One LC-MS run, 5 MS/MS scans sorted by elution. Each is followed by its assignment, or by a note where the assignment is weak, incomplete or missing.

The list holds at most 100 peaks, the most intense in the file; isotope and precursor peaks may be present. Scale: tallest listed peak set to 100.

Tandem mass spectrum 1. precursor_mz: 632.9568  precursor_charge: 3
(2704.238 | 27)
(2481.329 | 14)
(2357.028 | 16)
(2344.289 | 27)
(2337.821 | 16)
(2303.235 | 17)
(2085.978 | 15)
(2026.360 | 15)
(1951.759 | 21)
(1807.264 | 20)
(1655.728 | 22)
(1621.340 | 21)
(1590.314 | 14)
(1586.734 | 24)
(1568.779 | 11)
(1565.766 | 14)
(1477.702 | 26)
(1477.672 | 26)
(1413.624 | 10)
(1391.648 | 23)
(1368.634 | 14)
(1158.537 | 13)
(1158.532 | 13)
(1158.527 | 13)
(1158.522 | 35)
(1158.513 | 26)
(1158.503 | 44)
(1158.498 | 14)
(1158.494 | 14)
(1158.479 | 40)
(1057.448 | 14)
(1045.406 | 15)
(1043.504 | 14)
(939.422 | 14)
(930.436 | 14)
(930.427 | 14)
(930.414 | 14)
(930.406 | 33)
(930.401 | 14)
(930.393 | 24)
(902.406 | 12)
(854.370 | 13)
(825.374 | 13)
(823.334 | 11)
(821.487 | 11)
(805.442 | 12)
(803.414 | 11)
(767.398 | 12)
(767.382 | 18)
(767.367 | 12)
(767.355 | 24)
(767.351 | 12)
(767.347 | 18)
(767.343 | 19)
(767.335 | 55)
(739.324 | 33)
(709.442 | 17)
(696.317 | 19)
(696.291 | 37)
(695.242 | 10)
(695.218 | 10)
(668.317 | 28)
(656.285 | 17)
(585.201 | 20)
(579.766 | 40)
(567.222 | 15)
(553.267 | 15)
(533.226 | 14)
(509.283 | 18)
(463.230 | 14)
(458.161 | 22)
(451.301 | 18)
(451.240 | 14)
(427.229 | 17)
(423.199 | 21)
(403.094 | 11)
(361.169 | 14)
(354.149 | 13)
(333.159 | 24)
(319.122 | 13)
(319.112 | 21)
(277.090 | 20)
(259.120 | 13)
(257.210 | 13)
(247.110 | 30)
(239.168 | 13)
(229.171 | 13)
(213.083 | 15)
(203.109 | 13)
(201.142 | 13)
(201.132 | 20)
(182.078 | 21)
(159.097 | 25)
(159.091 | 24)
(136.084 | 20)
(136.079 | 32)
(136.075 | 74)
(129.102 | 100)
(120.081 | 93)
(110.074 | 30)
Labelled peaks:
mz,ion
182.08,y1
458.16,y3
739.32,y6
854.37,y7
696.32,b6
767.34,b7
930.41,b8
1043.50,b9
1158.51,b10
579.77,b10²⁺
1368.63,b12
1586.73,b14
668.32,a6
110.07,imm H
136.08,imm Y
Potential peptides: {"RHGSEEAYIDPIAM(+15.99)EY": "near certain, 99%"}
Chemical formula: C82H121N21O29S
Calculated monoisotopic mass: 1895.8360 Da
Share of listed intensity explained: 19%
Taxon: Homo sapiens
Observed mass: 1895.849 Da

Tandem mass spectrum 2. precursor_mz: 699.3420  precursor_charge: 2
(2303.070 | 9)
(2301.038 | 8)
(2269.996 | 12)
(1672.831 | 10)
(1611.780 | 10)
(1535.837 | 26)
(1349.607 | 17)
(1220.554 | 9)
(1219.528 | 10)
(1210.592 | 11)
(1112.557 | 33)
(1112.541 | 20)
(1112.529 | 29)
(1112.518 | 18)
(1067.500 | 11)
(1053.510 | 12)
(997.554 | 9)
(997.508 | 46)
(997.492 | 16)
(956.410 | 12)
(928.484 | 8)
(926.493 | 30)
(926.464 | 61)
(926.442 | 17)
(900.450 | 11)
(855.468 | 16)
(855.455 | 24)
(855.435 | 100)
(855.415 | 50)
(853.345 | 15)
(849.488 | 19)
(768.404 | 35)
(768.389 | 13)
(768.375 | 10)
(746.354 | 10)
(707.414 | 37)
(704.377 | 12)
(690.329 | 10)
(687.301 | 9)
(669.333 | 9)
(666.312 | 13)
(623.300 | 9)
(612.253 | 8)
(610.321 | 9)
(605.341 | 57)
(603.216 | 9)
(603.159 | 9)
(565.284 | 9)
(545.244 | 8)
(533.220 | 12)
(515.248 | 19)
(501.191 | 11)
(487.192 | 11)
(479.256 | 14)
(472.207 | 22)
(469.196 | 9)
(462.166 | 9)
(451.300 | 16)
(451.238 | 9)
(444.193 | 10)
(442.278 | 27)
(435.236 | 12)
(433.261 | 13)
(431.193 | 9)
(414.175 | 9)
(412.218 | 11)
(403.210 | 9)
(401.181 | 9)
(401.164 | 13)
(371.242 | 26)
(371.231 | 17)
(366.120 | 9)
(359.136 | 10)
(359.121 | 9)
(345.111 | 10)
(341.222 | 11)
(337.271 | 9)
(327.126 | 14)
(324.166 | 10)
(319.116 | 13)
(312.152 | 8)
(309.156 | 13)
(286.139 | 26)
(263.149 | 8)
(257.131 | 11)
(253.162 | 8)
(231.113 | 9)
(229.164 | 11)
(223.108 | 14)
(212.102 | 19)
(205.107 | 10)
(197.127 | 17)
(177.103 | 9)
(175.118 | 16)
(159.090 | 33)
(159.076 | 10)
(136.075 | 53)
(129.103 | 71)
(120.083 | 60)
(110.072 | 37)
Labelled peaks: no assignments
Potential peptides: unassigned
Observed mass: 1396.669 Da

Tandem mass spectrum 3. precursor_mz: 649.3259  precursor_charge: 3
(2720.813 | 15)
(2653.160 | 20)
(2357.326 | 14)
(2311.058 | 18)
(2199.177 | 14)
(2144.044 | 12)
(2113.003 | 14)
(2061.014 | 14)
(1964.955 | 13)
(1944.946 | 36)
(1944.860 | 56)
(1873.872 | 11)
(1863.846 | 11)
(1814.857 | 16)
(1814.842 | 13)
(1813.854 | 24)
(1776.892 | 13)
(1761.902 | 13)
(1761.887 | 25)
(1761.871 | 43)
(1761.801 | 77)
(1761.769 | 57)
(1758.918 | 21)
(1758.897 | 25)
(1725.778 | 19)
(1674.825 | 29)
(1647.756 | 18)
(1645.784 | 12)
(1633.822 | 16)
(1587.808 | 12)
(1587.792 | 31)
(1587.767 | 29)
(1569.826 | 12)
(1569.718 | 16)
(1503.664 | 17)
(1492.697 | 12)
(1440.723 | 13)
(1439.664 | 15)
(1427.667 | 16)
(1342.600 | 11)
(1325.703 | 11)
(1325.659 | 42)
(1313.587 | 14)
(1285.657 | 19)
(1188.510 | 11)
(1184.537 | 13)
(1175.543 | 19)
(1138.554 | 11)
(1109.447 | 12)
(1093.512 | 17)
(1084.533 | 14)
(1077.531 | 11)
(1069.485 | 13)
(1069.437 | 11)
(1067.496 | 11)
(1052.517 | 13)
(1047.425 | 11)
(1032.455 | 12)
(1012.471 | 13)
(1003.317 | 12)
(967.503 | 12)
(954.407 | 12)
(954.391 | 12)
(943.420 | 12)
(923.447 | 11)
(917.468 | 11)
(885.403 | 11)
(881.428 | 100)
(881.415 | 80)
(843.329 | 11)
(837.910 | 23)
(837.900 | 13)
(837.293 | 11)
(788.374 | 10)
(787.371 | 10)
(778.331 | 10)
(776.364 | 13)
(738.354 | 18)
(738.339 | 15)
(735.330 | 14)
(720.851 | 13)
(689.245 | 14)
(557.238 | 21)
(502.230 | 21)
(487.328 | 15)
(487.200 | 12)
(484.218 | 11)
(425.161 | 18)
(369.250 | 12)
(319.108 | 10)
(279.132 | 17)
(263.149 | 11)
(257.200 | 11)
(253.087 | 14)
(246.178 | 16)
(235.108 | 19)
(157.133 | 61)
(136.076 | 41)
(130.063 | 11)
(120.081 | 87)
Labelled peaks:
mz,ion
246.18,y2
487.33,y4
1325.70,y10
1440.72,y11
720.85,y11²⁺
1587.79,y12
1674.83,y13
837.91,y13²⁺
1761.87,y14
881.43,y14²⁺
1188.51,b10
157.13,a2
120.08,imm F
136.08,imm Y
Potential peptides: {"ALSSFDYEQFRDLQVK": "toss-up, 55%", "none of these": "toss-up, 45%"}
Observed mass: 1944.956 Da

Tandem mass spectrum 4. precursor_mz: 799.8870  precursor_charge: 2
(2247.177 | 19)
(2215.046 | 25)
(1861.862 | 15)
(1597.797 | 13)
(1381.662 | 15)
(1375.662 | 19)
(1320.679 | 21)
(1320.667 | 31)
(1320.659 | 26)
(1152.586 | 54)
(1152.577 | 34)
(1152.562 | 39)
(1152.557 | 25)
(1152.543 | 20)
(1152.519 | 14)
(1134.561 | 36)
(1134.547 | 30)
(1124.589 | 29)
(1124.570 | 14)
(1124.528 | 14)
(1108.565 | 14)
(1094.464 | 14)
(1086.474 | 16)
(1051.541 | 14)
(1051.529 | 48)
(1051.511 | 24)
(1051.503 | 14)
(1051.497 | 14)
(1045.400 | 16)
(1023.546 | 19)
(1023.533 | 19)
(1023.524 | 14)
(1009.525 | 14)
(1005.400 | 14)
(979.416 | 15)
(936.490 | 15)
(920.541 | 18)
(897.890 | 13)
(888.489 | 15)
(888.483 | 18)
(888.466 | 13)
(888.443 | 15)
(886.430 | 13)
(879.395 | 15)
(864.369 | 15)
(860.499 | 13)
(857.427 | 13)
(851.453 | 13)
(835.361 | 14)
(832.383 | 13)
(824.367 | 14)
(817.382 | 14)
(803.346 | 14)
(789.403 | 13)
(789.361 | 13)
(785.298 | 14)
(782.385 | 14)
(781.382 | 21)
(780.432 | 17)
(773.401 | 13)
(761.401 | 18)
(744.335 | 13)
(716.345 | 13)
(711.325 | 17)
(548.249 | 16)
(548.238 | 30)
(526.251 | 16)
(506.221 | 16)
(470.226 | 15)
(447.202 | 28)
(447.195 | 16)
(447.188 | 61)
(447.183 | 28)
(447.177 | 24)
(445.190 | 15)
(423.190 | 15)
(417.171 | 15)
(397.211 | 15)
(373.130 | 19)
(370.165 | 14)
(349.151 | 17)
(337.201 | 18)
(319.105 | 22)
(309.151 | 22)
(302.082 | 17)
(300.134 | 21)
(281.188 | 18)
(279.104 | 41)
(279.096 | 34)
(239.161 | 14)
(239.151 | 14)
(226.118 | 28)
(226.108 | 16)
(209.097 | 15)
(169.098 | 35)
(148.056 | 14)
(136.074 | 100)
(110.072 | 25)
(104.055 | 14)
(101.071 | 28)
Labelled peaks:
mz,ion
279.10,y2
447.19,y4
548.24,y5
373.13,b4
789.40,b7
888.47,b8
1051.53,b9
1152.56,b10
1320.66,b12
1134.56,b10-H2O
1023.52,a9
1124.57,a10
104.06,imm M
136.07,imm Y
Potential peptides: {"DAADIRFVYTPAME": "very likely, 90%"}
Chemical formula: C71H107N17O23S
Calculated monoisotopic mass: 1597.7446 Da
Share of listed intensity explained: 23%
Taxon: Homo sapiens
Observed mass: 1597.759 Da

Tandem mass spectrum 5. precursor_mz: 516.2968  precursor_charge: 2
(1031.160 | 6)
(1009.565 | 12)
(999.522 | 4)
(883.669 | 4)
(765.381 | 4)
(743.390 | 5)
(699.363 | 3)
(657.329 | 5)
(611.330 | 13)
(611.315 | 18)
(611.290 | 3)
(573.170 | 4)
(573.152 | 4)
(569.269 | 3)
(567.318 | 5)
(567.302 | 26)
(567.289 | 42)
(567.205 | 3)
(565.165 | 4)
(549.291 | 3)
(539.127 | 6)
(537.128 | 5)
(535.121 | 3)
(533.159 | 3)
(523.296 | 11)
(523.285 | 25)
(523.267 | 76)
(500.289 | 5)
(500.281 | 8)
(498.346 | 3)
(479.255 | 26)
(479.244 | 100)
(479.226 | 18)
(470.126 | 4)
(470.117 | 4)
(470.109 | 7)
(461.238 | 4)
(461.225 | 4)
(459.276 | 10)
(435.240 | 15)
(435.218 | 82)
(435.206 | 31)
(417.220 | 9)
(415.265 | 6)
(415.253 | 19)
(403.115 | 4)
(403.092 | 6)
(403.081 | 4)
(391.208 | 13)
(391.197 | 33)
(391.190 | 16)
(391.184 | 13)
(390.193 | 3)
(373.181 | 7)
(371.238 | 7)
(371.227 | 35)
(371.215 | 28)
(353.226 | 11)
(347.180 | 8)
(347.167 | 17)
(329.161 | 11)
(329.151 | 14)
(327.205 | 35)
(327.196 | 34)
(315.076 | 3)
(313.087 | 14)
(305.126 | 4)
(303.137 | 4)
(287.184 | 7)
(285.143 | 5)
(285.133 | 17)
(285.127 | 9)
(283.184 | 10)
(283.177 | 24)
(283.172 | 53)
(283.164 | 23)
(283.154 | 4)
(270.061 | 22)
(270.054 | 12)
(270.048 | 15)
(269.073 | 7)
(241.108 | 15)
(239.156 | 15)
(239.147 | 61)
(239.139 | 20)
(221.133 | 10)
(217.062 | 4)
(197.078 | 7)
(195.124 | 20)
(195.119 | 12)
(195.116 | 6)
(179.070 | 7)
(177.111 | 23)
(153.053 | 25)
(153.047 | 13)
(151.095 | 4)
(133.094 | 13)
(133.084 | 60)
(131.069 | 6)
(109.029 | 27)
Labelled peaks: no assignments
Potential peptides: not identified
Observed mass: 1030.579 Da

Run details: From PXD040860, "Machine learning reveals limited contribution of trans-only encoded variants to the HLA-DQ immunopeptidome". Biological source: Homo sapiens. Recorded for this sample: run type: fraction series; strain: IHW09061; material: HLA-homozygous B lymphoblastoid cells; medium: RPMI with 15% fetal bovine serum and sodium pyruvate; extract: HLA-DQ-bound peptides (SPVL3 antibody affinity eluate); fraction: RP-HPLC fraction 23. The analysis was done without digesting the sample with a protease. Which instrument? TripleTOF 5600.